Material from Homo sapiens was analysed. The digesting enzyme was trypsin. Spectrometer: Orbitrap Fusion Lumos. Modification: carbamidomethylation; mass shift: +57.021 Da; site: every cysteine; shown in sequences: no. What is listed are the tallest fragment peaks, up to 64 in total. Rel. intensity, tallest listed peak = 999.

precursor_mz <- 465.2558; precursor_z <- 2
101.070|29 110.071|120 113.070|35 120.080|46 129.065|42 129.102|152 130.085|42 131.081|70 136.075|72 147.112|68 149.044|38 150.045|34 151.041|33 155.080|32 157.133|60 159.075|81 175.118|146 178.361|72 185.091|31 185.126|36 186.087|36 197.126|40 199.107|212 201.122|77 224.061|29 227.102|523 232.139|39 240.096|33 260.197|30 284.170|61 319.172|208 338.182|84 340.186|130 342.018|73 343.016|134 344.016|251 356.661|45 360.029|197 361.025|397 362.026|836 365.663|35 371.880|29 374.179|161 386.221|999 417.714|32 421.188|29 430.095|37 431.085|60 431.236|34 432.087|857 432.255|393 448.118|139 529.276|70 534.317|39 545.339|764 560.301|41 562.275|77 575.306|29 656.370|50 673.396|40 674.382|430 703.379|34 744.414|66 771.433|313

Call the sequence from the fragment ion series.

The precursor ion at m/z 465.2558 carries charge 2+, so its neutral mass is 928.497 Da.

y ladder from the C-terminus, baseline water + proton = 19.018:
y1 175.118: +156.100 = R
y2 232.139: +57.021 = G
y3 319.172: +87.033 = S
y4 432.255: +113.083 = L/I
y5 545.339: +113.084 = L/I
y6 674.382: +129.043 = E
y7 771.433: +97.051 = P
Delta mass, final y ion to intact peptide (MH+): 158.07 = a gap that fits A + S, or G + T (order open)

Putting the steps together: [gap 158.07]PELLSGR. This is not a full sequence. I and L are not distinguished.

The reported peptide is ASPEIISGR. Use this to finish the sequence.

AS accounts for the 158.07 gap (calc. 158.069).
Whole peptide: calculated 928.498 Da, measured 928.497.

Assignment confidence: firm, 99%
Ions assigned:
m/z 386.221: y7++
m/z 545.339: y5
m/z 674.382: y6
m/z 432.255: y4
m/z 771.433: y7
m/z 319.172: y3
m/z 175.118: y1
m/z 340.186: int. PEI
m/z 159.075: b2
m/z 131.081: a2
m/z 656.370: y6-H2O
m/z 232.139: y2